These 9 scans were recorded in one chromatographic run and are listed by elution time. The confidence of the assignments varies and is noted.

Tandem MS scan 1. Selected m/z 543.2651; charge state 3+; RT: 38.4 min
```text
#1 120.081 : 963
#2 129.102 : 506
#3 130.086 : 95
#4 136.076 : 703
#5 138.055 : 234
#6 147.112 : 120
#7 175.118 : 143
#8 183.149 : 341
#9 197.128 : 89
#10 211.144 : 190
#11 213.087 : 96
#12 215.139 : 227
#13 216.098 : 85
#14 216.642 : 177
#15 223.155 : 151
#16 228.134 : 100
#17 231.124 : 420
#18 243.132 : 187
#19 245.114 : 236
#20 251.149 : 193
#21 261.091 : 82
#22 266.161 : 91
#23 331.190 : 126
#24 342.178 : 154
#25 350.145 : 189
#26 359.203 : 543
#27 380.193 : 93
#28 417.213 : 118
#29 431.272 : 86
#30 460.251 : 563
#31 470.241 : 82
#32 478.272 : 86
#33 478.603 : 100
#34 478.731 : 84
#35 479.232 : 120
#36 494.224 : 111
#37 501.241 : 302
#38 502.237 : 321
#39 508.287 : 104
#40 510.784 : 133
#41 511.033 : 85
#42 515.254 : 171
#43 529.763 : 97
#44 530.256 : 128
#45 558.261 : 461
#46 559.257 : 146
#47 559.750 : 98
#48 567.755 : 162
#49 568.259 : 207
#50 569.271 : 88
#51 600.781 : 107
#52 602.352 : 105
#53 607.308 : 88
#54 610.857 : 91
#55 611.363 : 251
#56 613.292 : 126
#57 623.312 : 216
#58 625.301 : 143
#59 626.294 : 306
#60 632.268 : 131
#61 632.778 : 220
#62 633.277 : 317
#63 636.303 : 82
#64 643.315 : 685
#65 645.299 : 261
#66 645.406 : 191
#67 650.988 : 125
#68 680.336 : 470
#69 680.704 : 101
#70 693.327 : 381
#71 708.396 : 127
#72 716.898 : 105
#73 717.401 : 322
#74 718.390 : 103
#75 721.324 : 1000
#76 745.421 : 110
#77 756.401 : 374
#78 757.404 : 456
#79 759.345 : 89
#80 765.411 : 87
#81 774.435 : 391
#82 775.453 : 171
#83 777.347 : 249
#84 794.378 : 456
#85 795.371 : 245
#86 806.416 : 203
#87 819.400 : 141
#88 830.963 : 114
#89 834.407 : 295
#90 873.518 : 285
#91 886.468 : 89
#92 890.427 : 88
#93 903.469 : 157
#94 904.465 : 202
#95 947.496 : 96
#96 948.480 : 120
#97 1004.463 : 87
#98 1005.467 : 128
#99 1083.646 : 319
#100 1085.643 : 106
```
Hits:
* RQTN[Deamidated]GYLNGYTPSR - 90%
* RQ[Deamidated]TNGYLNGYTPSR - 5%
Same sequence; the site is what is uncertain.
Calculated mass: 1626.7750 Da | Bond coverage: 9 of 13 | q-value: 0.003
Peak annotations (best match): 721.324 b_6, 136.076 imm(Y), 460.251 y_4, 359.203 y_3, 680.336 y_6, 558.261 b_5, 794.378 y_7, 693.327 a_6, 626.294 b_11-H2O²⁺, 501.241 b_4, 834.407 b_7, 777.347 y_7-NH3, 623.312 y_5, 806.416 a_7, 342.178 y_3-NH3, 175.118 y_1, 1005.467 b_9, 890.427 y_8-NH3

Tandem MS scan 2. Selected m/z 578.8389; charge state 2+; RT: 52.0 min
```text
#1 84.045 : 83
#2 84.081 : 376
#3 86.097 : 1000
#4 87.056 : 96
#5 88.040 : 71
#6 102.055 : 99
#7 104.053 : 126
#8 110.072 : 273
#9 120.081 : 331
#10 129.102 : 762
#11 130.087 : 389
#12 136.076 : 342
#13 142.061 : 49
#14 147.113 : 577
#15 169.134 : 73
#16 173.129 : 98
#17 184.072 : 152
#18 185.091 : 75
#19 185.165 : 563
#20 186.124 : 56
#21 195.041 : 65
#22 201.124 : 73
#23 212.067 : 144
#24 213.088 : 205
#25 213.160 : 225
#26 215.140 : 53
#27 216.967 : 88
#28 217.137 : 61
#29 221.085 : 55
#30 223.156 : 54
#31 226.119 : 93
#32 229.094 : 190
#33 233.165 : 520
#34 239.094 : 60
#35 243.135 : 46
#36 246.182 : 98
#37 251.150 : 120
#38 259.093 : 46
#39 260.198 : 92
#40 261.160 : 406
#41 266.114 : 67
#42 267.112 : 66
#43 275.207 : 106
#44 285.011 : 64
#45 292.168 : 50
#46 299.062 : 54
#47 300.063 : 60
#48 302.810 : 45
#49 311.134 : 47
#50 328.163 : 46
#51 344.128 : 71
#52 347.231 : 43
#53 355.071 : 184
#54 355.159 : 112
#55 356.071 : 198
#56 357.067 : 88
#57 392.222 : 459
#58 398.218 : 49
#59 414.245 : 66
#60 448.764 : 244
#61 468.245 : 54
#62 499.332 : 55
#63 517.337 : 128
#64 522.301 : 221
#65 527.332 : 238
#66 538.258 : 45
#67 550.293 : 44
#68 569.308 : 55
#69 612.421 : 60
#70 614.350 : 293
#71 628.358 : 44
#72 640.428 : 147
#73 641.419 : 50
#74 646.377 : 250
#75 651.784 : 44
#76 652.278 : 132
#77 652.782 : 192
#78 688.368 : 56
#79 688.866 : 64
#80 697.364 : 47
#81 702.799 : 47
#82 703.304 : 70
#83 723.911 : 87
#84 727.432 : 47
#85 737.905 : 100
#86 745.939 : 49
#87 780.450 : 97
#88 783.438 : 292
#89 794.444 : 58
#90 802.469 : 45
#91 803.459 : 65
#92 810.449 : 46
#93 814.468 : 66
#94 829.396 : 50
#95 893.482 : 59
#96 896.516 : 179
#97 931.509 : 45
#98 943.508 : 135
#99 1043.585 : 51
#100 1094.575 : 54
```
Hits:
* IFLHEGLTVK - 99%
Calculated mass: 1155.6652 Da | Bond coverage: 9 of 9 | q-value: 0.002
Peak annotations: 86.097 imm(L/I), 129.102 y_1-H2O, 147.113 y_1, 233.165 a_2, 392.222 y_7²⁺, 261.160 b_2, 130.087 y_1-NH3, 84.081 imm(K-NH3), 120.081 imm(F), 783.438 y_7, 110.072 imm(H), 646.377 y_6, 448.764 y_8²⁺, 522.301 y_9²⁺, 896.516 y_8, 517.337 y_5, 251.150 int. LH, 102.055 imm(E), 246.182 y_2, 173.129 int. TV-CO, 84.045 imm(E-H2O), 201.124 int. TV, 893.482 b_8-H2O, 499.332 y_5-H2O, 223.156 int. LH-CO, 215.140 int. LT, 1043.585 y_9, 398.218 int. FLH, 697.364 b_6, 810.449 b_7, 628.358 y_6-H2O, 347.231 y_3

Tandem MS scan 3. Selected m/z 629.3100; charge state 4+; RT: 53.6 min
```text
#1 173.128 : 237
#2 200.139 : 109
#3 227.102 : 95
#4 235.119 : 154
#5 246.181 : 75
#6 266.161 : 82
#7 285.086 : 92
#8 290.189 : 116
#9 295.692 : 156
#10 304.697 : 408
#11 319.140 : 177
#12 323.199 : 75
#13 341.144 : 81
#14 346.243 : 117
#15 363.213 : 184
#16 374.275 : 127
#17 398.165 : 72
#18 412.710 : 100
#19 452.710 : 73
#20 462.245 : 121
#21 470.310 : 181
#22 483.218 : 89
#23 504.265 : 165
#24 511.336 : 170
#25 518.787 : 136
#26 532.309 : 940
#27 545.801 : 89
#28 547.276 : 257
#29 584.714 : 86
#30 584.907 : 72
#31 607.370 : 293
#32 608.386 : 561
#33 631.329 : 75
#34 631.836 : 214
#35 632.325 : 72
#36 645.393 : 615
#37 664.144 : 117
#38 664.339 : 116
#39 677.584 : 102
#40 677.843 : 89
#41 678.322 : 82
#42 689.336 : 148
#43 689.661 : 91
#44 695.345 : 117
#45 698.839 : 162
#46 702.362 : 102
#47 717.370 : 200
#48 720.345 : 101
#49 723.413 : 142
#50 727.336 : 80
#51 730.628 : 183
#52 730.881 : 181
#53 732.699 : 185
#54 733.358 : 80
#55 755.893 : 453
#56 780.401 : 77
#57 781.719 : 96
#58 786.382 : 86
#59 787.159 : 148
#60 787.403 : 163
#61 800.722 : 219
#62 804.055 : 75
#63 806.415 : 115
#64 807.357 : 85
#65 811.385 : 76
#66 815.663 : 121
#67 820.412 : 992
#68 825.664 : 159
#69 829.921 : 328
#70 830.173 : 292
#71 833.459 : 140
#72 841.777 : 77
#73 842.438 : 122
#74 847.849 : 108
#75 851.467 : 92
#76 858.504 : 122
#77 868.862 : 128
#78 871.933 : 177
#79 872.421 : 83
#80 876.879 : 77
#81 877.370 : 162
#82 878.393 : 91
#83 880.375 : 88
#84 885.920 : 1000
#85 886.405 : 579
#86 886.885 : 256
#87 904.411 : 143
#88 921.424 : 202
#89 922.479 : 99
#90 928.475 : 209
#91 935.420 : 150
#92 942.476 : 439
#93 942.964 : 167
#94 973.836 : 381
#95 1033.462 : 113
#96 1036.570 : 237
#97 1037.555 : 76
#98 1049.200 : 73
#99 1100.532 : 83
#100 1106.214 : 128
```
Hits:
* NGFIQSLKDDPSQSTNVLGEAKK + a calcium ion in place of two protons (+37.947 Da) (site open) - 40%
* something else - 60%
Peak annotations: 532.309 y_5, 645.393 y_6, 800.722 y_22³⁺, 732.699 y_20³⁺, 319.140 b_3, 877.370 b_16-NH3²⁺, 935.420 b_17²⁺, 858.504 y_8, 346.243 y_3, 781.719 y_21³⁺, 876.879 b_16-H2O²⁺, 323.199 y_6²⁺

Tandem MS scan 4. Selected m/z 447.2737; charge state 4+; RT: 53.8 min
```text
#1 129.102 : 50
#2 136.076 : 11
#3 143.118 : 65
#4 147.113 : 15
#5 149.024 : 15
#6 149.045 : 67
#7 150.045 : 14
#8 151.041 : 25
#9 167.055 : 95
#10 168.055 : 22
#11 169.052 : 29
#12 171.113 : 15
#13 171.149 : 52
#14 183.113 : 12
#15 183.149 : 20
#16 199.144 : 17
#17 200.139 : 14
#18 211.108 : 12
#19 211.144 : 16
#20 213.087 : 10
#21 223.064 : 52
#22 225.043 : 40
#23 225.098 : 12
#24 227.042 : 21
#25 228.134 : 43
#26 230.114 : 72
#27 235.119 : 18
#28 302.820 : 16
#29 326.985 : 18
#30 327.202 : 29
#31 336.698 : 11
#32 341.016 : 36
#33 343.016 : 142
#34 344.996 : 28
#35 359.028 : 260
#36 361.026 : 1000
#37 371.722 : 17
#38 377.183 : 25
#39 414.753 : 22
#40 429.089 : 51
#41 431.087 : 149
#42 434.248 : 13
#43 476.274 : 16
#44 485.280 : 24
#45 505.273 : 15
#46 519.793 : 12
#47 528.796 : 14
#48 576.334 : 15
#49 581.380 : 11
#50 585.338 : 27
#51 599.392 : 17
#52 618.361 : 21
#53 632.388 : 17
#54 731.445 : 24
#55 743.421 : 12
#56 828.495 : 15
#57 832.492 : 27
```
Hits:
* VVQVVKPHAPLIKFPN - 90%
Calculated mass: 1785.0665 Da | Bond coverage: 8 of 15 | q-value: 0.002
Peak annotations: 230.114 y_2, 171.149 a_2, 327.202 b_3, 377.183 y_3, 731.445 y_6, 414.753 y_7²⁺, 618.361 y_5, 199.144 b_2, 828.495 y_7, 505.273 y_4, 213.087 y_2-NH3

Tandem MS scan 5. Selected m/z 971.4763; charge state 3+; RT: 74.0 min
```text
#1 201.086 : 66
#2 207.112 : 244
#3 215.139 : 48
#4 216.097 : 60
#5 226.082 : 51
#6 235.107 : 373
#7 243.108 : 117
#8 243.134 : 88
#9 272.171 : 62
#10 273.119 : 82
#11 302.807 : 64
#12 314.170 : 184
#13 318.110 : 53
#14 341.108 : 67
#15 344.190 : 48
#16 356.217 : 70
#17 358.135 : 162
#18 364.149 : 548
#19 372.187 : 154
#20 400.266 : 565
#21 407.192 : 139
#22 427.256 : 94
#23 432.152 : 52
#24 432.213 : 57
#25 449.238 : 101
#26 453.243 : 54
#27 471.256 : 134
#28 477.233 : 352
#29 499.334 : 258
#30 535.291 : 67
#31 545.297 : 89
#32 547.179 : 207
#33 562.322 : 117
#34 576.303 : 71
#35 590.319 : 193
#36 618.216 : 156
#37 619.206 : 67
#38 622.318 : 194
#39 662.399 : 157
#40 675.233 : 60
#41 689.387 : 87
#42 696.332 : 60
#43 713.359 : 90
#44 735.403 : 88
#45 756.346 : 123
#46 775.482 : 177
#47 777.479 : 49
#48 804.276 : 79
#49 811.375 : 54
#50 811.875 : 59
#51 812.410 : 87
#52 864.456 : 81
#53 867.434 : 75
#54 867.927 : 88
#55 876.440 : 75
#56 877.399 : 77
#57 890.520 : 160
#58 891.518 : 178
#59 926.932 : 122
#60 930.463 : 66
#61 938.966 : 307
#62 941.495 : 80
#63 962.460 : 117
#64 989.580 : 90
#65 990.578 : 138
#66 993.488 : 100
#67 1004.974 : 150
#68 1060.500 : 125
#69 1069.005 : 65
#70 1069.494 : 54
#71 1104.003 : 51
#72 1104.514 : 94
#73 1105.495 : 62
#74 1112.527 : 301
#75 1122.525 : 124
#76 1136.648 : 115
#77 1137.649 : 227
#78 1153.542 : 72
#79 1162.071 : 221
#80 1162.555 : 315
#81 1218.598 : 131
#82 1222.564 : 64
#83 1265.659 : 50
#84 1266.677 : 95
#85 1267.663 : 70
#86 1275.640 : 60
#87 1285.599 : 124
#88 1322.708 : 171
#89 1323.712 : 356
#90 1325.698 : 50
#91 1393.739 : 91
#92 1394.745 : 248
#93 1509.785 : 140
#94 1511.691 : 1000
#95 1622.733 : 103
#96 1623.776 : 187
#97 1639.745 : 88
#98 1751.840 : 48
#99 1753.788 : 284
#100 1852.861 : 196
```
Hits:
* YAELLVSQGVVNQPEYEEEISKYD[Dehydrated]K - 85%
* something else - 15%
Calculated mass: 2911.4127 Da | Bond coverage: 18 of 24
Peak annotations: 1511.691 y_12, 364.149 b_3, 235.107 b_2, 477.233 b_4, 1112.527 y_19²⁺, 1753.788 y_14, 207.112 a_2, 1852.861 y_15, 622.318 y_5, 590.319 b_5, 314.170 int. AEL, 372.187 int. VSQG, 1004.974 y_17²⁺, 407.192 y_3, 1218.598 y_21²⁺, 1060.500 y_18-NH3²⁺, 1285.599 y_10, 1122.525 y_9, 756.346 y_12²⁺, 926.932 y_15²⁺, 562.322 a_5, 243.108 int. NQ, 1622.733 y_13-NH3, 449.238 a_4, 993.488 y_8, 1104.514 y_9-H2O, 427.256 int. AELL, 735.403 y_6, 243.134 int. EL, 1639.745 y_13, 689.387 b_6, 273.119 int. SQG, 877.399 y_14²⁺, 1153.542 y_20-NH3²⁺, 356.217 int. ELL, 535.291 y_4, 201.086 int. AE, 1069.005 y_18²⁺, 1105.495 y_9-NH3, 216.097 int. SQ, 811.875 y_13-H2O²⁺ M+1, 811.375 y_13-H2O²⁺, 1104.003 y_19-NH3²⁺, 215.139 int. EL-CO

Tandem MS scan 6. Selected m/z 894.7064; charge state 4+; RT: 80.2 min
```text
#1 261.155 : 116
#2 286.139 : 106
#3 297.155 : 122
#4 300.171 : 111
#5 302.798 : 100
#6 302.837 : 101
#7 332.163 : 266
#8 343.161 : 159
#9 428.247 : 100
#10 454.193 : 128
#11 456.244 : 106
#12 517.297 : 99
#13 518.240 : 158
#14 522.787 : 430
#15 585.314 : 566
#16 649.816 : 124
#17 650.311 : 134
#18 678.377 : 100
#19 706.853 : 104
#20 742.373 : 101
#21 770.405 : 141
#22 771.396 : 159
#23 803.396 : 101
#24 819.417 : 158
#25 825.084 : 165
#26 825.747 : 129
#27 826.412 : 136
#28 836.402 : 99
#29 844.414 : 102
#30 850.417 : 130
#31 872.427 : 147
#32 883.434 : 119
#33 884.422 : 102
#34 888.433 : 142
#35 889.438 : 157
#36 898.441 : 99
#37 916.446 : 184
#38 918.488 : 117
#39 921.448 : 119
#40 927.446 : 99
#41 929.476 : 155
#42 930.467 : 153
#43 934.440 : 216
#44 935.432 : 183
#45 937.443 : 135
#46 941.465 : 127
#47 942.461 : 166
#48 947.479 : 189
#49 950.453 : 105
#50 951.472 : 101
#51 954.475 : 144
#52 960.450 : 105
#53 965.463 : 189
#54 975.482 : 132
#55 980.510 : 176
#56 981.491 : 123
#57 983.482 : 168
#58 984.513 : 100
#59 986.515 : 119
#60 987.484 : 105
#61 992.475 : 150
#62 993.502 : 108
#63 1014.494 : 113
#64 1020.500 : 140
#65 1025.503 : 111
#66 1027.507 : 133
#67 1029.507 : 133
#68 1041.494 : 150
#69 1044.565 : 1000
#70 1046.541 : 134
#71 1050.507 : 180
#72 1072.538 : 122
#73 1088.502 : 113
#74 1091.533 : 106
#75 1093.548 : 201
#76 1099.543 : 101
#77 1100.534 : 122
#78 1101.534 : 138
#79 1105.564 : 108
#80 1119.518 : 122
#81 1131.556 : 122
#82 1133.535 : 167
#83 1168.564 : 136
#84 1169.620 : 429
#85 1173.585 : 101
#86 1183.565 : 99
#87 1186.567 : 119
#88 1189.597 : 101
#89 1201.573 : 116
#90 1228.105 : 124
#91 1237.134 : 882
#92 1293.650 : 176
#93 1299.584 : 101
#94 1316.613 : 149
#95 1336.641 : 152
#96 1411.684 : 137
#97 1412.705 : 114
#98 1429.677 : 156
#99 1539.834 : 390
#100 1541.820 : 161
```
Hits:
* SMLWQGDGLLPDTAEPHSVPSPTLPSTEDVIRK selected as M+2 - 90%
Calculated mass: 3572.7821 Da | Bond coverage: 8 of 32
Peak annotations: 1044.565 y_9, 1237.134 y_23²⁺, 522.787 y_9²⁺, 1539.834 y_14, 332.163 b_3, 980.510 y_18²⁺, 1293.650 y_24²⁺, 825.084 y_23³⁺, 343.161 int. GDGL, 518.240 b_4, 1101.534 b_10, 1228.105 y_23-H2O²⁺, 286.139 int. DGL, 678.377 y_12²⁺

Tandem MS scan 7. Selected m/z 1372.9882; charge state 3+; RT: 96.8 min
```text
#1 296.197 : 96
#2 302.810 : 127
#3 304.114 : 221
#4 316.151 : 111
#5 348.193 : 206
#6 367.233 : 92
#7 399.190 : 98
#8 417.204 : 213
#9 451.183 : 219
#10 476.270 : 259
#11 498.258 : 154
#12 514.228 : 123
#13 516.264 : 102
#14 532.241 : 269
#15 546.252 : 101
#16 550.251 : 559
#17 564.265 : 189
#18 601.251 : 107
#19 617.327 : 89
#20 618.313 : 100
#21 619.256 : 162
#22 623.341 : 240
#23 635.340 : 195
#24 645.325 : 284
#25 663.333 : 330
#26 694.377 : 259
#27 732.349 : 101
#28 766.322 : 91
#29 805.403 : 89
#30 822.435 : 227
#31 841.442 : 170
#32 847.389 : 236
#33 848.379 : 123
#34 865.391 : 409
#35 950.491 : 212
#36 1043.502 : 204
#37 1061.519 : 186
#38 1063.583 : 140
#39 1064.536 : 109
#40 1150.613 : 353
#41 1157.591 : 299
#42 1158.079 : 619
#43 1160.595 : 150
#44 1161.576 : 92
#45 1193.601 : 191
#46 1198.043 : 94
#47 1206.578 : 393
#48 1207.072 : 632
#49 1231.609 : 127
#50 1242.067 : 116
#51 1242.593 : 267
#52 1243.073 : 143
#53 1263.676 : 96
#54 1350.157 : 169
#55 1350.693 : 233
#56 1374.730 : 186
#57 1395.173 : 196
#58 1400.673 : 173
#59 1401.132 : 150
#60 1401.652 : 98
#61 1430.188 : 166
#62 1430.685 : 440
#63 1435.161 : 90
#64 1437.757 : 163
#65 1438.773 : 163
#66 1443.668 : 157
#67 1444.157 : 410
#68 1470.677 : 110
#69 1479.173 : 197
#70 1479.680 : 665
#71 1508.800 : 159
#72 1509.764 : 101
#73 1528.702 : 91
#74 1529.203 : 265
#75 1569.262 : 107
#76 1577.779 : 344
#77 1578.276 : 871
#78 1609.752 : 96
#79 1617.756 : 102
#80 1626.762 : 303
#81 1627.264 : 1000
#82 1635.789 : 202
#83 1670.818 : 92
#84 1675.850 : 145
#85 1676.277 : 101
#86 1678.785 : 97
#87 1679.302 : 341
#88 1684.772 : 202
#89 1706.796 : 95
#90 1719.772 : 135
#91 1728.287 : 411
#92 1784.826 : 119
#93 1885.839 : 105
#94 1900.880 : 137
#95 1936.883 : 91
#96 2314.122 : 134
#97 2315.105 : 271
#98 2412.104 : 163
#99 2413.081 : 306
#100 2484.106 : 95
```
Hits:
* VFTSDISDPVVASTSQAPGMNLS[Phospho]HSASSLSLQQAFSELK - 60%
* VFTSDISDPVVASTSQAPGMNLSHS[Phospho]ASSLSLQQAFSELK - 35%
Same sequence; the site is what is uncertain.
Peak annotations (best match): 1627.264 y_31²⁺ M+1, 1578.276 y_30²⁺, 1479.680 y_28²⁺ M+1, 1207.072 y_22²⁺ M+1, 550.251 b_5, 1430.685 y_28-H3PO4²⁺ M+1, 1444.157 y_27²⁺ M+1, 865.391 b_8, 1206.578 y_22²⁺, 1150.613 y_10, 1577.779 y_31-H3PO4²⁺, 663.333 b_6, 1626.762 y_31²⁺, 1157.591 y_22-H3PO4²⁺, 645.325 b_6-H2O, 2315.105 y_21, 532.241 b_5-H2O, 1529.203 y_29²⁺ M+1, 694.377 y_6, 476.270 y_4, 623.341 y_5, 847.389 b_8-H2O, 822.435 y_7, 304.114 int. TSD, 451.183 int. FTSD, 950.491 y_8, 348.193 b_3, 1043.502 b_10-H2O, 1479.173 y_28²⁺, 635.340 a_6, 1061.519 b_10, 1430.188 y_28-H3PO4²⁺, 2412.104 y_22, 1438.773 y_13 M+1, 1437.757 y_13, 1508.800 y_14, 1443.668 y_27²⁺, 1160.595 b_11, 1063.583 y_9, 2314.122 y_22-H3PO4, 1231.609 b_12, 1242.067 y_23²⁺, 316.151 int. SDI, 1470.677 y_28-NH3²⁺, 1569.262 y_30-H2O²⁺, 1617.756 b_16-NH3, 732.349 b_7-H2O, 399.190 int. SDPV, 1263.676 y_11, 296.197 int. PVV, 1198.043 y_22-NH3²⁺, 367.233 int. PVVA, 1528.702 y_29²⁺, 1435.161 b_29-H3PO4²⁺, 805.403 y_7-NH3

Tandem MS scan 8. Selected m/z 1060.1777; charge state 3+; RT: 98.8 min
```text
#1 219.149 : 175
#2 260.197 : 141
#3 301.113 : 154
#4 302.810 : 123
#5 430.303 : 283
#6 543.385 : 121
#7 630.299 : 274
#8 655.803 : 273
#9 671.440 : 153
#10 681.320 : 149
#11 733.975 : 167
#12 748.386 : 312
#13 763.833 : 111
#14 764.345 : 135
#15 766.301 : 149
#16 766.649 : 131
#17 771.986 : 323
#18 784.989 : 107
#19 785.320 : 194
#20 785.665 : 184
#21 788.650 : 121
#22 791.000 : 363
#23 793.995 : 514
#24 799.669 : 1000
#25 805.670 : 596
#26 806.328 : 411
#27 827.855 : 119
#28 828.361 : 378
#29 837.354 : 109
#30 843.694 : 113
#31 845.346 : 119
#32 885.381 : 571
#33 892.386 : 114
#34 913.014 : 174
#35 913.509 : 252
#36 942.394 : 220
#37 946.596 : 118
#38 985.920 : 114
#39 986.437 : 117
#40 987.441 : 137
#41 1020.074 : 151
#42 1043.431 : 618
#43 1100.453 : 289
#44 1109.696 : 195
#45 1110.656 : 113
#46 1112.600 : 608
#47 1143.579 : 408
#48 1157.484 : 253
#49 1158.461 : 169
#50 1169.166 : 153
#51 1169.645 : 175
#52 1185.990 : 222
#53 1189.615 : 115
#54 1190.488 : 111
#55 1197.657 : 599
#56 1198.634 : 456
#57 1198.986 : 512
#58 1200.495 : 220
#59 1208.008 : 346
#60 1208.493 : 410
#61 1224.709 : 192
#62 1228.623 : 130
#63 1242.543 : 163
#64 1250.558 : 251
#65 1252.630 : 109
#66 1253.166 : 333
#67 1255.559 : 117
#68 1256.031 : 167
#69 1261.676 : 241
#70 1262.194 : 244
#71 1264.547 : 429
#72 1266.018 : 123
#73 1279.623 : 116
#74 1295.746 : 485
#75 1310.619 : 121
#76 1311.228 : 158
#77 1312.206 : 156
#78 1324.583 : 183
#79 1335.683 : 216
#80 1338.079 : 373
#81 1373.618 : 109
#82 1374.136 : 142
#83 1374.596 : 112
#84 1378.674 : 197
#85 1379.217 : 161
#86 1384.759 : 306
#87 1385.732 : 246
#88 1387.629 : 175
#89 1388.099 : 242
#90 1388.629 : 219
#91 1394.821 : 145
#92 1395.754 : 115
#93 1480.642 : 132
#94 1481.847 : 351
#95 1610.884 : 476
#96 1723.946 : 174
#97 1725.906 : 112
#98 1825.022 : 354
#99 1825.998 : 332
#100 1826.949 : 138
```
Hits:
* SMTCPTTGIPEEMLTHIGSVASSVPLEDFK selected as M+1 - 55%
* something else - 45%
Peak annotations: 1143.579 y_21²⁺, 748.386 y_6, 1335.683 y_13, 1228.623 y_23²⁺, 892.386 b_9

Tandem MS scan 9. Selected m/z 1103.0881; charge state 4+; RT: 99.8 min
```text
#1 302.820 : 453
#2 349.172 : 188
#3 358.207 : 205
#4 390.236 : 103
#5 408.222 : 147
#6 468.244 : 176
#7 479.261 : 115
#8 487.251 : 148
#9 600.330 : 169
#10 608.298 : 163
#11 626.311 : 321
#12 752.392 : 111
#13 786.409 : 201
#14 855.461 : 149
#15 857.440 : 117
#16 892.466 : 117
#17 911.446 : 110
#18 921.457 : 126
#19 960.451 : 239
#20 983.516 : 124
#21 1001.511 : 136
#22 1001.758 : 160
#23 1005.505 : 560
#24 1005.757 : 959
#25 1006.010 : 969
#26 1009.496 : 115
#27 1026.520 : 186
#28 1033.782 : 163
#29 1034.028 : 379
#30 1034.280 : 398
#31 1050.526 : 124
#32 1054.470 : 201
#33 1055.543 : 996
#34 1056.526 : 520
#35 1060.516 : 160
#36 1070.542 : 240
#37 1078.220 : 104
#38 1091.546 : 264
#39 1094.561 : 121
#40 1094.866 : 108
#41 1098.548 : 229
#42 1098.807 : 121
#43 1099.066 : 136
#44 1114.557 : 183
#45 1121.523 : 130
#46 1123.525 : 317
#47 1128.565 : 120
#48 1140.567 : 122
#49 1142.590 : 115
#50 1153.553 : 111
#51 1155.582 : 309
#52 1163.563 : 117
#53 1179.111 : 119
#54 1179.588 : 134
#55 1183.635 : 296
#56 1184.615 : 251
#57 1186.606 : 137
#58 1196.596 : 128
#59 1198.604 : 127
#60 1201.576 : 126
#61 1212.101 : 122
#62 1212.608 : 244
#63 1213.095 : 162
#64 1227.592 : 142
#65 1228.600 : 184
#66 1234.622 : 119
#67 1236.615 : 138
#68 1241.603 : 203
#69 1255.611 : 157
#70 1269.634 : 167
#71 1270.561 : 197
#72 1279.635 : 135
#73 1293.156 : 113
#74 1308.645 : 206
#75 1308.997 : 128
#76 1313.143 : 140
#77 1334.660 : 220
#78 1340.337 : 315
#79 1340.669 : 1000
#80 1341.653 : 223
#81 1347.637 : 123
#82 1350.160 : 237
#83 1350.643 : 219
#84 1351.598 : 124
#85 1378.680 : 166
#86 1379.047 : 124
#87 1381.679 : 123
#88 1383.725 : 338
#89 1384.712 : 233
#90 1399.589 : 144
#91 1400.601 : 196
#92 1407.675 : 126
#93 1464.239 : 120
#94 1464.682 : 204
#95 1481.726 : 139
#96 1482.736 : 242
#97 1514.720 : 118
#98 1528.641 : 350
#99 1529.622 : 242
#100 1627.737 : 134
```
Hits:
* YLLPSLEKELFLAEHSDLEEGGLDLNVSLKPVSFYISDK selected as M+1 - 80%
* something else - 20%
Peak annotations: 1340.669 y_36³⁺ M+1, 1055.543 y_9, 1006.010 y_36⁴⁺ M+2, 1005.757 y_36⁴⁺ M+1, 1005.505 y_36⁴⁺, 1034.280 y_37⁴⁺ M+2, 1034.028 y_37⁴⁺ M+1, 1383.725 y_12, 1340.337 y_36³⁺, 1155.582 y_21²⁺, 1183.635 y_10, 1212.608 y_22²⁺ M+1, 1350.160 b_24²⁺, 1098.548 precursor-NH3⁴⁺, 1341.653 b_24-NH3²⁺, 786.409 b_20³⁺, 349.172 y_3, 1114.557 b_19²⁺, 1269.634 y_23²⁺, 1033.782 y_37⁴⁺, 608.298 y_5-NH3, 855.461 y_15²⁺, 1227.592 b_22-NH3²⁺, 1313.143 y_24²⁺, 1481.726 y_27²⁺, 1099.066 precursor-NH3⁴⁺ M+2, 1198.604 b_21-H2O²⁺, 921.457 y_25³⁺, 1381.679 y_25²⁺, 1212.101 y_22²⁺, 1098.807 precursor-NH3⁴⁺ M+1, 1179.111 b_20²⁺, 892.466 b_15²⁺, 390.236 b_3

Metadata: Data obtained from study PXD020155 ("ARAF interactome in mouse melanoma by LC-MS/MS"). Biological source: Mus musculus. Experimental condition: strain: NRAS-mutated mouse melanoma cells; material: cultured melanoma cells; medium: HAM F-12 with 10% fetal bovine serum; extract: anti-ARAF immunoprecipitation, on-bead tryptic digest. Digestion of the proteins employed trypsin. Acquisition: HCD on Q Exactive HF-X.